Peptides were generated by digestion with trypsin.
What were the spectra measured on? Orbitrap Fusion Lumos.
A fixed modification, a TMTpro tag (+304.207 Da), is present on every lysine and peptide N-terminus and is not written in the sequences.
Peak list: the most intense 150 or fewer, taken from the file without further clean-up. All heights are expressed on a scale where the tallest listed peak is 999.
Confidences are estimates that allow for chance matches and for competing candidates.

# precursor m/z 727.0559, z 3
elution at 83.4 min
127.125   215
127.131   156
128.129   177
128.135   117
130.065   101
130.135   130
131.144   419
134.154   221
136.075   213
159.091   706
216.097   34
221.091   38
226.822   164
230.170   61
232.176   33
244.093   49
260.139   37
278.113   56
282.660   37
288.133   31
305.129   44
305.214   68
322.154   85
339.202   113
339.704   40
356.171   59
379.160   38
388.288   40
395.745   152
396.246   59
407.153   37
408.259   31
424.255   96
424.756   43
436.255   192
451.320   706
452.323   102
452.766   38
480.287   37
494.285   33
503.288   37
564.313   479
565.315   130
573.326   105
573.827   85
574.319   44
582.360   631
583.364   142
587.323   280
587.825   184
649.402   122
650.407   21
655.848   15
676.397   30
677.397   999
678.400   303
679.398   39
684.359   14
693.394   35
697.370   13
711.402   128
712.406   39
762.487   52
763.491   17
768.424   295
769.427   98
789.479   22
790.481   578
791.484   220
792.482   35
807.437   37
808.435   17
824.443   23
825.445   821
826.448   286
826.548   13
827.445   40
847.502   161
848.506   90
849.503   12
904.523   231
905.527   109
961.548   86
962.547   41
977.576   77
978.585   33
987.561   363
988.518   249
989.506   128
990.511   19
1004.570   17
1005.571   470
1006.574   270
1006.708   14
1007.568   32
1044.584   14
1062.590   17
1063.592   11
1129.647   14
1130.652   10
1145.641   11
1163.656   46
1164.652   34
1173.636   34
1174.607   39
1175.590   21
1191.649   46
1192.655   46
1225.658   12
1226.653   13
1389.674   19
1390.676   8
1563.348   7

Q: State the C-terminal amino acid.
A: K, that is, lysine.

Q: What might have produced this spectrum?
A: MQLIGGTWYGGEMK 0.99

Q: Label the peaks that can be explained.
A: reporter ion (127.125), reporter ion (127.131), reporter ion (128.129), reporter ion (128.135), reporter ion (130.135), reporter ion (131.144), reporter ion (134.154), imm Y (136.075), imm W (159.091), GGT internal (216.097), YG internal (221.091), GGE internal (244.093), TW-CO internal (260.139), YGG internal (278.113), TW internal (288.133), whole tag (305.214), YGGE internal (407.153), a1 (408.259), b1 (436.255), y1 (451.320), y1 isotope (452.323), b2 (564.313), b2 isotope (565.315), y2 (582.360), y2 isotope (583.364), a3 (649.402), a3 isotope (650.407), b3 (677.397), b3 isotope (678.400), b3 2nd isotope (679.398), y3-H2O (693.394), y3 (711.402), y3 isotope (712.406), a4 (762.487), a4 isotope (763.491), y4 (768.424), y4 isotope (769.427), b4 (790.481), b4 isotope (791.484), b4 2nd isotope (792.482), y5-H2O (807.437), y5-H2O isotope (808.435), y5 (825.445), y5 isotope (826.448), y5 2nd isotope (827.445), b5 (847.502), b5 isotope (848.506), b5 2nd isotope (849.503), b6 (904.523), b6 isotope (905.527), a7 (977.576), a7 isotope (978.585), b7-H2O (987.561), b7 (1005.571), b7 isotope (1006.574), a8 (1163.656), a8 isotope (1164.652), b8-H2O (1173.636), b8 (1191.649), b8 isotope (1192.655), y10 (1389.674), y10 isotope (1390.676)

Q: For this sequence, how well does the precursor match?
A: m/z (calc) = 727.0560; error = -0.2 ppm.

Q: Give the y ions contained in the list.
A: y1, y2, y3, y4, y5 and y10.

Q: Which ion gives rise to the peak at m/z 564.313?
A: m/z 564.313 is assigned as b2, that is, the first 2 residues (MQ), charge 1+.

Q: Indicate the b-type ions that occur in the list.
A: b1, b2, b3, b4, b5, b6, b7 and b8.